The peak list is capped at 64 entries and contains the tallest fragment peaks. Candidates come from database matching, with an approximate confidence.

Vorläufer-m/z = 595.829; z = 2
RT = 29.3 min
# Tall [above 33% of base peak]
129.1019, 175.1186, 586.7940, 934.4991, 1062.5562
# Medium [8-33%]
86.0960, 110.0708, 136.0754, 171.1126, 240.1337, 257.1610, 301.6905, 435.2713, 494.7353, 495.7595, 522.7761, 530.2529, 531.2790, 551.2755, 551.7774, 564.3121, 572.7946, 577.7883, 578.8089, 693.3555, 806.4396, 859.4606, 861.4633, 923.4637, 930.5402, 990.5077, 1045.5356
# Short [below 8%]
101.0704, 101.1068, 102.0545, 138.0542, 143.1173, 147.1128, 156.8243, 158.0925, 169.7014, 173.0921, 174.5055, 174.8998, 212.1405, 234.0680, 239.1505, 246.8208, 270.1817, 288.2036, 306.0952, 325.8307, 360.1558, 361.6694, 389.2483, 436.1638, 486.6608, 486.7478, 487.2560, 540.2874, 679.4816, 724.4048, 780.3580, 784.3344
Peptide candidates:
#1 KQQLEEFIR: 99%
Molecular formula: C53H87N15O16; Calculated monoisotopic mass: 1189.6455 Da; Explained intensity: 39%
Peak identities: {"imm. L/I": 86.0960, "imm. Q": 101.0704, "a1": 101.1068, "imm. E": 102.0545, "y1-NH3": 158.0925, "y1": 175.1186, "b2-H2O": 239.1505, "b2-NH3": 240.1337, "b2": 257.1610, "y2": 288.2036, "y3": 435.2713, "y8-H2O^2": 522.7761, "y4": 564.3121, "y5": 693.3555, "y6": 806.4396, "y7": 934.4991, "y8-NH3": 1045.5356, "y8": 1062.5562}

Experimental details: The sample was obtained from Prevotella intermedia ATCC 25611 = DSM 20706. The sample: strain: ATCC 25611. enzyme=trypsin. The peptides were measured on Orbitrap Fusion Lumos.